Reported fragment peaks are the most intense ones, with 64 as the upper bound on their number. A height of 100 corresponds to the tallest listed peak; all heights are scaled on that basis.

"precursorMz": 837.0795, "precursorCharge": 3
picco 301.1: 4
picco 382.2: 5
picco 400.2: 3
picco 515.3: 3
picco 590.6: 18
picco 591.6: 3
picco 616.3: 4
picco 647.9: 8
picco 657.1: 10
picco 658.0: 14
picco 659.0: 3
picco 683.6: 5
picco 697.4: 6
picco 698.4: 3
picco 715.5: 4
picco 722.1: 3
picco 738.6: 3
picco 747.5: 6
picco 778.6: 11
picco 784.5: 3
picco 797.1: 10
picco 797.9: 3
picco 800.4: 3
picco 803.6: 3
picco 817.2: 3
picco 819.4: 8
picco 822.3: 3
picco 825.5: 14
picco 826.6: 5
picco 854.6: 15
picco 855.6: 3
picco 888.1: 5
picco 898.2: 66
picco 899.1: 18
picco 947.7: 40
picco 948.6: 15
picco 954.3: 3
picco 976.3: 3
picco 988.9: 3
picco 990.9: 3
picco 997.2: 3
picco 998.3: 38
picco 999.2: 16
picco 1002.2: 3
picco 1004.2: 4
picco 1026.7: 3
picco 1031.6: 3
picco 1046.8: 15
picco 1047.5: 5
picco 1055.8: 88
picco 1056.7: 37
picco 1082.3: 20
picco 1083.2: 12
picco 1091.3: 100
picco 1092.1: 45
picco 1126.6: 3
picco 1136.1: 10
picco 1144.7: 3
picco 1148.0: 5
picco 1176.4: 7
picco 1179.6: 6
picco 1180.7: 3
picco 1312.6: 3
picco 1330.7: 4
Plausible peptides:
* TGGLADTVSDVQADPQKGSGFVFGR - 99%
Error: -3.1 ppm
Backbone bonds with an ion: 12 of 24
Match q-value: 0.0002
Precursor neutral mass: 2508.217 Da
Assignments: 382.2 b(5)-H2O, 400.2 b(5), 515.3 b(6), 590.6 y(11)++, 616.3 b(7), 647.9 y(12)++, 657.1 b(14)-H2O++, 683.6 y(13)++, 697.4 b(8)-H2O, 698.4 b(8)-H2O iso1, 715.5 b(8), 747.5 y(14)++, 778.6 b(16)++, 797.1 y(15)++, 854.6 y(16)++, 898.2 y(17)++, 947.7 y(18)++, 998.3 y(19)++, 1046.8 y(20)-H2O++, 1055.8 y(20)++, 1082.3 y(21)-H2O++ or y(10), 1091.3 y(21)++, 1126.6 b(12)-H2O, 1144.7 b(12), 1179.6 y(11), 1180.7 y(11) iso1, 1312.6 b(14)-H2O, 1330.7 b(14)

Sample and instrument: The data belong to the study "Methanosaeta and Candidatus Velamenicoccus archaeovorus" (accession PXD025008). Sample conditions: run type: fraction series; organism: Methanosaeta and Candidatus Velamenicoccus archaeovorus (enrichment culture); material: cells; medium: methanogenic medium with limonene as carbon source; extract: 10 000 S pellet (10kS cells); fraction: gel slice 02. Enzyme used for proteolysis: trypsin. Precursors were fragmented using CID; instrument: LTQ Orbitrap Velos. Low-resolution MS/MS; allow 0.5 m/z on fragment masses.